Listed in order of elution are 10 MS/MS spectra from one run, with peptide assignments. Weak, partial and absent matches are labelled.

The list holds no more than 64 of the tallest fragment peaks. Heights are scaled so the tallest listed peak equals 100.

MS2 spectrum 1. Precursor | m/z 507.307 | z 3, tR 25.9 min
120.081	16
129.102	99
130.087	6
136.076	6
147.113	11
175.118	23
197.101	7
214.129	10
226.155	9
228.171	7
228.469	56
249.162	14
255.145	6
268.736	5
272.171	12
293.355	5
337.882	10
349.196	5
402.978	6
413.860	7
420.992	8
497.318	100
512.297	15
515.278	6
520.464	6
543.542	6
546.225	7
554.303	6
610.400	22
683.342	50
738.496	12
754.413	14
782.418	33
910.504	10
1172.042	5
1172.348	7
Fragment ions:
175.12 → y1
272.17 → y2
497.32 → y4
249.16 → y4++
610.40 → y5
738.50 → y6
214.13 → b2
554.30 → b6
683.34 → b7
782.42 → b8
910.50 → b9
512.30 → b10++
255.15 → y2-NH3
197.10 → b2-NH3
754.41 → a8
226.16 → int. PK
228.17 → int. VK
Shortlist:
* GRPAATEVKIPKPR | 99%
Mods: none
Calculated mass: 1518.8994 Da
Matched intensity: 56%
Bond coverage: 8 of 13
Protein: PC4 and SFRS1-interacting protein (PSIP1, O75475)
Measured neutral mass: 1518.899 Da
Order not fixed by the main ion series: G1-R2, P3-T6, P11-K12

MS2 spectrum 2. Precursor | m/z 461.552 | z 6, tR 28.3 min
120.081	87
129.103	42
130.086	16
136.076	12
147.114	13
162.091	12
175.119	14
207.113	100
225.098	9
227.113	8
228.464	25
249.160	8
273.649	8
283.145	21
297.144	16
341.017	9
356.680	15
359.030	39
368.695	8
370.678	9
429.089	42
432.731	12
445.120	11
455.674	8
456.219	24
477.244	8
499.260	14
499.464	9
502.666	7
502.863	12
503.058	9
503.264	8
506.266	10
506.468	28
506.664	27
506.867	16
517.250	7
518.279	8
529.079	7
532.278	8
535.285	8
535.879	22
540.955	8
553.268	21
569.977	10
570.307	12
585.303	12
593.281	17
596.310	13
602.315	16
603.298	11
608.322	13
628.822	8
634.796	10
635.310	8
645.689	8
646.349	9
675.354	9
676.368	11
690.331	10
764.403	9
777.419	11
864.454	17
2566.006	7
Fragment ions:
175.12 → y1
517.25 → y9++
675.35 → b6
120.08 → F immonium
Shortlist:
* FEGGRKPDSWDGNREPGPGHEHFR | 60%
* anything else | 40%
Measured neutral mass: 2763.268 Da

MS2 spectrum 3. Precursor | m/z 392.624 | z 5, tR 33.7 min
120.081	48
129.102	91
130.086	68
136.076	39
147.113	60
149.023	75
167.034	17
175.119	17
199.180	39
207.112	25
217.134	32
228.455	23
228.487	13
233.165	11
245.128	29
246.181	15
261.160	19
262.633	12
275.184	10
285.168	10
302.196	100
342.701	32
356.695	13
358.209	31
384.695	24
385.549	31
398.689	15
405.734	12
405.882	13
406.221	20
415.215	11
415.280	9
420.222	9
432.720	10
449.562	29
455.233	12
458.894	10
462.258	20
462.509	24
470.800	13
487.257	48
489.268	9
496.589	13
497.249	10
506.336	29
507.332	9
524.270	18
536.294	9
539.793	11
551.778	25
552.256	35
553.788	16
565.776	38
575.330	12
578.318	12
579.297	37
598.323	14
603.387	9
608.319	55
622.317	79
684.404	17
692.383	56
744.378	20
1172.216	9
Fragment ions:
147.11 → y1
246.18 → y2
506.34 → y4
603.39 → y5
302.20 → y5++
385.55 → y9+++
578.32 → y14+++
129.10 → y1-H2O
130.09 → y1-NH3
199.18 → a2
552.26 → int. EREH
120.08 → F immonium
Shortlist:
* IIIRGHDEREHPFLVK | 90%
Mods: none
Calculated mass: 1958.0850 Da
Matched intensity: 32%
Bond coverage: 6 of 15
Protein: DNA-dependent protein kinase catalytic subunit (PRKDC, P78527)
Measured neutral mass: 1958.084 Da
Order not fixed by the main ion series: I3-D7, E8-H11, F13-L14

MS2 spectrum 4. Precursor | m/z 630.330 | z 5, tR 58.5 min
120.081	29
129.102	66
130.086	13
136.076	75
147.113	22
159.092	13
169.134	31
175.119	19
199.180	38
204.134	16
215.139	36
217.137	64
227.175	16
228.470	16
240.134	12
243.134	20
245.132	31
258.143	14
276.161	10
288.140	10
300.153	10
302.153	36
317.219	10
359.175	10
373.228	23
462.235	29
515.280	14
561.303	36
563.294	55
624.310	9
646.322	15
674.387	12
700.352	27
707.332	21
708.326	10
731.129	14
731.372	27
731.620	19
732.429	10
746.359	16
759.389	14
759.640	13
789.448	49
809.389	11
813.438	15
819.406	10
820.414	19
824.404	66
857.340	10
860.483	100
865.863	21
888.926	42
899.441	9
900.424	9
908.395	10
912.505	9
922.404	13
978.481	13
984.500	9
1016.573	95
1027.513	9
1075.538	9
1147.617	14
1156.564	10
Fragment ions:
175.12 → y1
563.29 → y4
700.35 → y5
813.44 → y6
912.51 → y7
819.41 → y13++
227.18 → b2
199.18 → a2
136.08 → Y immonium
Shortlist:
* ILANLDRETVQEKYQDGVYVLHPQYR | 90%
Mods: none
Calculated mass: 3146.6149 Da
Matched intensity: 17%
Bond coverage: 7 of 25
Protein: Protein SERAC1 (SERAC1, Q96JX3)
Measured neutral mass: 3146.614 Da
Order not fixed by the main ion series: A3-K13, Y14-Y19, P23-Y25
Further peaks fit a co-eluting peptide: KGTDIMYTGTLDCWRK, 3+, precursor 629.97. Ions: y1 147.11, b5 515.28, b6 646.32, y5 707.33, b7 809.39, y6 820.41, y8 978.48

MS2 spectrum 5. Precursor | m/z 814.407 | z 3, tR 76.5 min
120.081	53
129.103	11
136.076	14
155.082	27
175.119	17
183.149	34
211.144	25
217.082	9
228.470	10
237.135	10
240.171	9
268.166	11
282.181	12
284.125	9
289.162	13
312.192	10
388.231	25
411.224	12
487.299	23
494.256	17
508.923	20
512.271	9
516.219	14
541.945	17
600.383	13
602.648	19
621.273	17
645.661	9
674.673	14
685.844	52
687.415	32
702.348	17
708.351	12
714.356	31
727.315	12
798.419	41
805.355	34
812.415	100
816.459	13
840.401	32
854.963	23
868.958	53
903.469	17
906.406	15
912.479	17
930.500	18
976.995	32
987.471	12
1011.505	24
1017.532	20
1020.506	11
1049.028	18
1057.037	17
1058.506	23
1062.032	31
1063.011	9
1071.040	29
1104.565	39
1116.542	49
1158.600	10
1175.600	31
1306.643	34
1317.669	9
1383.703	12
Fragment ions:
621.27 → y5
805.36 → y7
906.41 → y8
1116.54 → y10
1383.70 → y13
516.22 → b4
727.32 → b7
840.40 → b8
987.47 → b9
1058.51 → b10
129.10 → y1-H2O
268.17 → int. PGL
312.19 → int. PLT
120.08 → F immonium
136.08 → Y immonium
Shortlist:
* NHYTPGGIFAPGLPLTPSPMMDK | 90%
Mods: none
Calculated mass: 2440.1919 Da
Matched intensity: 23%
Bond coverage: 9 of 22
Protein: Histone-lysine N-methyltransferase PRDM16 (PRDM16, Q9HAZ2)
Measured neutral mass: 2440.199 Da
Order not fixed by the main ion series: N1-T4, P5-G7, P11-L13, P14-L15, P17-S18, P19-K23
Further peaks fit a co-eluting peptide: RVETSEHFRIDGPVISESTPIAETIMASSNESLVVNR, 5+, precursor 815.01. Ions: y1 175.12, y2 289.16, y3 388.23, y4 487.30, y5 600.38, y6 687.42, y7 816.46, y8 930.50, y9 1017.53, y10 1104.57, y11 1175.60, y12 1306.64

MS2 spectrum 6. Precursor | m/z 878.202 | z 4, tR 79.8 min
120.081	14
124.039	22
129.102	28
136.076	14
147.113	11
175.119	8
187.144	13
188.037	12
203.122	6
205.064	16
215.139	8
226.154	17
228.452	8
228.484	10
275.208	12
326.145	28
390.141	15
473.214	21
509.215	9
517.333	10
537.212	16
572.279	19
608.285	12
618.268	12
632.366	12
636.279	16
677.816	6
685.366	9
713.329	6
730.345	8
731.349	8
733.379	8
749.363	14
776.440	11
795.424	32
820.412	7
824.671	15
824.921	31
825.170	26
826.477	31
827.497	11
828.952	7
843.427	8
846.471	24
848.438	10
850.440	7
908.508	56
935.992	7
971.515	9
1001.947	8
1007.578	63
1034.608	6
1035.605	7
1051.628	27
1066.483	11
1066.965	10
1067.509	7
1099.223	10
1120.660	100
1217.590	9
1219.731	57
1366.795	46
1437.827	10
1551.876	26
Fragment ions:
175.12 → y1
826.48 → y7
1051.63 → y9
935.99 → y16++
971.52 → y17++
1099.22 → y29+++
824.67 → y29++++
215.14 → b2
820.41 → b15++
1034.61 → y9-NH3
187.14 → a2
120.08 → F immonium
136.08 → Y immonium
824.92 → y29++++ M+1
825.17 → y29++++ M+2
1035.61 → y9-NH3 M+1
Shortlist:
* LTPNAGSDRSFVWHALDYADELPKPEQLAIR | 60%
* anything else | 40%
Measured neutral mass: 3508.779 Da
Further peaks fit a co-eluting peptide: GM[Oxidation]GGAFVLVLYDEIKK, 2+, precursor 878.47. Ions: y1 147.11, b2 205.06, y2 275.21, y4 517.33, b6 537.21, y5 632.37, b7 636.28, b8 749.36, y6 795.42, b9 848.44, y7 908.51, y8 1007.58, y9 1120.66, y10 1219.73, y11 1366.80, y12 1437.83, y14 1551.88

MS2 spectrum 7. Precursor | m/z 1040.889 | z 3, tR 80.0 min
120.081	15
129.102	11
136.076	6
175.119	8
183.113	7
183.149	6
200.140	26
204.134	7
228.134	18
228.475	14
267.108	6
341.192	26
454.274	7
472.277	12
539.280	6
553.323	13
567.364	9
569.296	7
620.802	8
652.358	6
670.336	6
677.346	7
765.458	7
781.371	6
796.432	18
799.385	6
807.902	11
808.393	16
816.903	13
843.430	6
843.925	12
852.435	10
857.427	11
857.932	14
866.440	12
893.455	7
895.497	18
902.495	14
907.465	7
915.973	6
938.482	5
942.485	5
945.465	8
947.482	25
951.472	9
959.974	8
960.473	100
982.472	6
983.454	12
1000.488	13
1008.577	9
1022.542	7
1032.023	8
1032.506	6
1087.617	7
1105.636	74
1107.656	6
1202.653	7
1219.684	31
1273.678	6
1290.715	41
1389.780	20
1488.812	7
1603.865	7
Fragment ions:
204.13 → y2
341.19 → y3
454.27 → y4
567.36 → y5
796.43 → y7
895.50 → y8
1008.58 → y9
1105.64 → y10
553.32 → y10++
1219.68 → y11
1290.72 → y12
1389.78 → y13
1603.87 → y15
228.13 → b2
670.34 → b6
1000.49 → b9
816.90 → b14++
866.44 → b15++
915.97 → b16++
129.10 → y1-H2O
1087.62 → y10-H2O
1202.65 → y11-NH3
1273.68 → y12-NH3
982.47 → b9-H2O
983.45 → b9-NH3
620.80 → b11-NH3++
677.35 → b12-NH3++
807.90 → b14-H2O++
808.39 → b14-NH3++
857.43 → b15-H2O++
857.93 → b15-NH3++
907.47 → b16-NH3++
942.49 → b17-H2O++
200.14 → a2
539.28 → int. PLVND
120.08 → F immonium
Shortlist:
* QVFGTHTTQKELFDVVANPLVNDLIHGK | 99%
Mods: none
Calculated mass: 3119.6404 Da
Matched intensity: 61%
Bond coverage: 16 of 27
Protein: Kinesin-like protein KIF23 (KIF23, Q02241)
Measured neutral mass: 3119.645 Da
Order not fixed by the main ion series: Q1-V2, F3-H6, T7-Q9, K10-F13, N22-D23, G27-K28

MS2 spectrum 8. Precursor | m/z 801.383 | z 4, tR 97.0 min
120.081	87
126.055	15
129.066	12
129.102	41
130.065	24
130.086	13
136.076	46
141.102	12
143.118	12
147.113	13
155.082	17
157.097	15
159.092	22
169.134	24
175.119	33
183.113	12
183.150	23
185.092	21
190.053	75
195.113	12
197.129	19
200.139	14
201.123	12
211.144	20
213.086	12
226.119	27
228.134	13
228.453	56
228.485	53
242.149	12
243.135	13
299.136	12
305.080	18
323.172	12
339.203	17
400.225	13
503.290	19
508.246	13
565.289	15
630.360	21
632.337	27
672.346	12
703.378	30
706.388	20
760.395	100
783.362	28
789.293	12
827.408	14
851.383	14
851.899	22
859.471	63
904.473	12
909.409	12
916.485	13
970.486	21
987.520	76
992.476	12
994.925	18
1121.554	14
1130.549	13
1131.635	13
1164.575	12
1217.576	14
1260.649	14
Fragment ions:
175.12 → y1
503.29 → y4
632.34 → y5
703.38 → y6
760.40 → y7
859.47 → y8
987.52 → y9
190.05 → b1
305.08 → b2
789.29 → b6
970.49 → y9-NH3
994.93 → b17-NH3++
228.13 → int. VGA
299.14 → int. PSN
339.20 → int. PLQ
120.08 → F immonium
159.09 → W immonium
Shortlist:
* [Acetyl]-M[Oxidation]DPSNWSSFIFQGHAQNPLQVGAELQSR | 90%
Mods: acetylation on the N-terminus and oxidation on M1
Calculated mass: 3201.4938 Da
Matched intensity: 43%
Bond coverage: 10 of 27
Protein: Isoform 3 of Myc-associated zinc finger protein (MAZ, P56270-3)
Measured neutral mass: 3201.503 Da
Order not fixed by the main ion series: P3-W6, S7-L19, L25-S27

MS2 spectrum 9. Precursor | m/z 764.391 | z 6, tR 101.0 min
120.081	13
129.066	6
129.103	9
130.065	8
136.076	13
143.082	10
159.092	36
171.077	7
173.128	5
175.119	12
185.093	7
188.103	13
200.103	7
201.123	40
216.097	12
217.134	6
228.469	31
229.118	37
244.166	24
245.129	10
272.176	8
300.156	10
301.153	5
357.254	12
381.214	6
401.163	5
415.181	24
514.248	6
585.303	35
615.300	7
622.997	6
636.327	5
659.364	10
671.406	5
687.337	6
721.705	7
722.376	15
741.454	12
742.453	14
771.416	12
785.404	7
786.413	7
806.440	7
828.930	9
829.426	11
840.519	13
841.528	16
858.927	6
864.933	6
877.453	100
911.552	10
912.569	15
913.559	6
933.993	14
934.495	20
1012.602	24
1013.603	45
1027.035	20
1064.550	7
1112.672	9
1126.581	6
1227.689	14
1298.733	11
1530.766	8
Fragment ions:
175.12 → y1
659.36 → y5
771.42 → y13++
828.93 → y14++
877.45 → y15++
585.30 → y15+++
933.99 → y16++
623.00 → y16+++
1027.04 → y17++
1126.58 → y19++
216.10 → b2
1530.77 → y26-H2O++
188.10 → a2
301.15 → int. TAQ
120.08 → F immonium
136.08 → Y immonium
159.09 → W immonium
829.43 → y14++ M+1
934.50 → y16++ M+1
Shortlist:
* NTPFLYDLVMTHALEWPSLTAQWLPDVTRPEGKDFSIHR | 60%
* anything else | 40%
Measured neutral mass: 4580.302 Da
Further peaks fit a co-eluting peptide: DIADVTAVAEAILPK, 2+, precursor 763.43. Ions: b2 229.12, y2 244.17, b3 300.16, b4 415.18, b5 514.25, b6 615.30, y7 741.45, b8 785.40, y8 840.52, y9 911.55, y10 1012.60

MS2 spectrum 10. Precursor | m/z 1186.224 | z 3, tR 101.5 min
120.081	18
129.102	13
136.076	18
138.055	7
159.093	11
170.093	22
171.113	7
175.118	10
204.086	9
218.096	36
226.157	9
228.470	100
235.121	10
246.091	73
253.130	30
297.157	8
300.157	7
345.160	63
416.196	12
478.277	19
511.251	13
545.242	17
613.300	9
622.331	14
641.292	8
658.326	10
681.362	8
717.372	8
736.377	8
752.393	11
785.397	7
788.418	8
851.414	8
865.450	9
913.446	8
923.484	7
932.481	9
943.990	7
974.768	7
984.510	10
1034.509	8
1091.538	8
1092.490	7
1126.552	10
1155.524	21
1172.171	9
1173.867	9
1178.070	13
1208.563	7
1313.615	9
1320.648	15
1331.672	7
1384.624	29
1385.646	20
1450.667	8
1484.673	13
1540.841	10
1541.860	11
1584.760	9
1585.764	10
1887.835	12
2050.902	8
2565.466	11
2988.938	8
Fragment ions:
253.13 → y2
478.28 → y4
622.33 → y6
736.38 → y7
1155.52 → y11
1384.62 → y13
1584.76 → y15
1887.84 → y18
2050.90 → y19
1313.62 → y24++
246.09 → b2
345.16 → b3
416.20 → b4
545.24 → b5
658.33 → b6
235.12 → y2-H2O
1034.51 → y10-CH4SO
641.29 → b6-NH3
913.45 → b9-H2O
218.10 → a2
171.11 → int. VA
226.16 → int. PK
300.16 → int. VAE
120.08 → F immonium
136.08 → Y immonium
1585.76 → y15 M+1
Shortlist:
* NMVAELSSVFLDSLYSTDTVTQGSQM[Oxidation]NGSPKPH | 90%
Mods: oxidation on M26
Calculated mass: 3555.6498 Da
Matched intensity: 50%
Bond coverage: 15 of 32
Protein: Sphingosine-1-phosphate lyase 1 (SGPL1, O95470)
Measured neutral mass: 3555.650 Da
Order not fixed by the main ion series: N1-M2, S7-V9, F10-L14, S16-D18, T19-V20, T21-Q22, G23-M26, G28-S29, P30-K31, P32-H33

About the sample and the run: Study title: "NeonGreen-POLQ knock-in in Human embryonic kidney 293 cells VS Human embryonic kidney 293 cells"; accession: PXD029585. Origin (species): Homo sapiens. Peptides were produced with trypsin as the protease. Instrument: Orbitrap Exploris 480 (fragmentation by HCD).